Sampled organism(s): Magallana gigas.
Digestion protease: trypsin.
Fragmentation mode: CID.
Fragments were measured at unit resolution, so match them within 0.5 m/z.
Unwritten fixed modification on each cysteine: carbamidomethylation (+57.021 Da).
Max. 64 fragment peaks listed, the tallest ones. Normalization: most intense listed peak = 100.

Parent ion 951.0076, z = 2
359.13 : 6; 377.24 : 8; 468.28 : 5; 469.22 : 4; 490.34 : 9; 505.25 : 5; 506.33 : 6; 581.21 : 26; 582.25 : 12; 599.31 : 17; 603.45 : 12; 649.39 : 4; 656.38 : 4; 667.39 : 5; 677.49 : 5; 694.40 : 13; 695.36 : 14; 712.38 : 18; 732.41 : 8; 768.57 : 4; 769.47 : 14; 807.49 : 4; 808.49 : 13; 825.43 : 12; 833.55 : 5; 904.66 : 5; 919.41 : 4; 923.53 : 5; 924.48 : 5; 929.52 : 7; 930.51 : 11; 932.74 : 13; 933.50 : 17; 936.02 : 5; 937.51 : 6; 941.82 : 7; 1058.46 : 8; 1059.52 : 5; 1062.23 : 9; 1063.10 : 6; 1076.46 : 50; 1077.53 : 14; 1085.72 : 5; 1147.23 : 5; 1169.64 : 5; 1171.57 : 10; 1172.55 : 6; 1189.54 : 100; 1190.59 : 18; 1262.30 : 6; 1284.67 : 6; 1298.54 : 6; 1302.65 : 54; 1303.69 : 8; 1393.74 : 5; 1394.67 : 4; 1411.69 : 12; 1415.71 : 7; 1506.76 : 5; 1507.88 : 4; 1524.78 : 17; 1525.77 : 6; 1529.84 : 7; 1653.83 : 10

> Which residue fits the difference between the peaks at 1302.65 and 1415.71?
The observed gap, 113.06, agrees with the residue mass of leucine or isoleucine (L/I), 113.08.

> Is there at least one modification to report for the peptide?
No modification to report.

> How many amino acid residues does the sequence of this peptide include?
The peptide is 16 residues long.

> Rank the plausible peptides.
ELENLILENTELLETK (confidence 99%)

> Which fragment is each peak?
[(359.13, "y3-H2O"), (377.24, "y3"), (468.28, "b4-H2O"), (490.34, "y4"), (581.21, "b5-H2O"), (599.31, "b5"), (603.45, "y5"), (694.40, "b6-H2O"), (695.36, "b6-NH3"), (712.38, "b6"), (732.41, "y6"), (807.49, "b7-H2O"), (808.49, "b7-NH3"), (825.43, "b7"), (833.55, "y7"), (929.52, "y8-H2O"), (930.51, "y8-NH3"), (937.51, "b8-NH3"), (1058.46, "y9-H2O"), (1076.46, "y9"), (1077.53, "y9 iso1"), (1169.64, "b10"), (1171.57, "y10-H2O"), (1189.54, "y10"), (1190.59, "y10 iso1"), (1284.67, "y11-H2O"), (1298.54, "b11"), (1302.65, "y11"), (1303.69, "y11 iso1"), (1393.74, "b12-H2O"), (1411.69, "b12"), (1415.71, "y12"), (1506.76, "b13-H2O"), (1524.78, "b13"), (1525.77, "b13 iso1"), (1529.84, "y13"), (1653.83, "b14")]

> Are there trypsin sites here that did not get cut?
No missed sites.